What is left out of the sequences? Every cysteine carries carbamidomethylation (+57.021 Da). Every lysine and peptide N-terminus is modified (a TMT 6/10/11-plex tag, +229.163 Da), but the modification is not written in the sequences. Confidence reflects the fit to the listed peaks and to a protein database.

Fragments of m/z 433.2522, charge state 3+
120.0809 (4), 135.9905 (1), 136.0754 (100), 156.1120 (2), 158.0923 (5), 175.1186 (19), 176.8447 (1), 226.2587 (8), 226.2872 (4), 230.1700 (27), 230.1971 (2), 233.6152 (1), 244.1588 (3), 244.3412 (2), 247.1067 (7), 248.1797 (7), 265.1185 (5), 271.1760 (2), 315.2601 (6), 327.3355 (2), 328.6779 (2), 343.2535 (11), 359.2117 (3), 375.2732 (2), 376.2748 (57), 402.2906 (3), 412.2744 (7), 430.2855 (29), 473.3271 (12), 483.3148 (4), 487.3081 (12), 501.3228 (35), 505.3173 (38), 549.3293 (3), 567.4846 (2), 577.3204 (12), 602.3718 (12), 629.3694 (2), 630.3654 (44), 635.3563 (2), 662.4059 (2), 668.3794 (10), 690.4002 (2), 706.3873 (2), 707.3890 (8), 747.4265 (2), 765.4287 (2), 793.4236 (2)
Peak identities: 136.0754 is imm(Y), 376.2748 is y1, 630.3654 is b4, 505.3173 is y2, 501.3228 is b3, 430.2855 is b2, 230.1700 is tag ion, 487.3081 is y2-H2O, 473.3271 is a3, 602.3718 is a4, 343.2535 is b1, 668.3794 is y3, 412.2744 is b2-H2O, 315.2601 is a1, 483.3148 is b3-H2O, 402.2906 is a2, 244.1588 is y2-H2O++, 793.4236 is b5, 765.4287 is a5
Peptide call: LSAEYEK (near certain, 98%)
Precursor mass error: +1.3 ppm
Share of listed intensity explained: 78%
Bond coverage: 6 of 6
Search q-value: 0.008
Protein: A-kinase anchor protein 12 (AKAP12, Q02952)
Organism: Homo sapiens
Observed mass: 1296.735 Da
Residues the ladder does not order: none

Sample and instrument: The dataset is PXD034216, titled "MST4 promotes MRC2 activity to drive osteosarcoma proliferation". The sample under study is from Homo sapiens. Conditions of this sample: strain: SaOS-2; material: osteosarcoma cells; tmt mix: MST4 overexpression and empty vector control, three replicates each. Proteolysis was carried out with trypsin. Acquisition details: instrument Orbitrap Fusion, fragmentation HCD.